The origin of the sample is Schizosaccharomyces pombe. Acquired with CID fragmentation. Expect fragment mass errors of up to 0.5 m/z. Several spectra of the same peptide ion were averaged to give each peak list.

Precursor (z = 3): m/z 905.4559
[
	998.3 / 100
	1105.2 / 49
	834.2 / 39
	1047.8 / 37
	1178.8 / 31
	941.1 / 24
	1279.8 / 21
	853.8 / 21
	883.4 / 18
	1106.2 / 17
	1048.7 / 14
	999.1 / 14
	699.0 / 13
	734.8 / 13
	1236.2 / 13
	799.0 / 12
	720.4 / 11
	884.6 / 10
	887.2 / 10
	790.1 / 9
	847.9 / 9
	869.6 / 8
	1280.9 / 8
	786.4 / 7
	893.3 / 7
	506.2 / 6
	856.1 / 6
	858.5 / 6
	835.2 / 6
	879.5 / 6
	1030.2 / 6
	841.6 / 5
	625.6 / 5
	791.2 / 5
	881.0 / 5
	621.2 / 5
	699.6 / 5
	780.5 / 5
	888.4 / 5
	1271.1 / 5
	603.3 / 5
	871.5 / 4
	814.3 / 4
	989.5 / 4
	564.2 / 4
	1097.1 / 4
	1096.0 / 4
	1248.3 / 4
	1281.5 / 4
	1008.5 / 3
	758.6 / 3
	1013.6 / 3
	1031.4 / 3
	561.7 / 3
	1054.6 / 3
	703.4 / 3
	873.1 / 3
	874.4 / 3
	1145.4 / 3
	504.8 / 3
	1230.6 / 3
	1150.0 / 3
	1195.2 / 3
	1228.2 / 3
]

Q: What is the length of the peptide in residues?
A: Peptide length = 24 residues.

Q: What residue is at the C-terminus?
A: Arginine, symbol R.

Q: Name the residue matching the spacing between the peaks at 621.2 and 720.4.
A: gap=99.2; residue=valine (V); residue mass=99.1

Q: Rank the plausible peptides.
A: GVSDFDVNDVAQAFQLHLNVEQIR
Chance of being right: 99%

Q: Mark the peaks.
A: 998.3: y17++; 1105.2: y19++; 834.2: y14++; 1047.8: y18++; 1178.8: y20++; 941.1: y16++; 1279.8: y22++; 853.8: y22+++ or b16++; 883.4: y15++; 699.0: y18+++ or y11++; 734.8: y12++; 1236.2: y21++; 720.4: b7; 506.2: b5; 621.2: b6; 603.3: b6-H2O; 871.5: y7; 1008.5: y8; 758.6: y6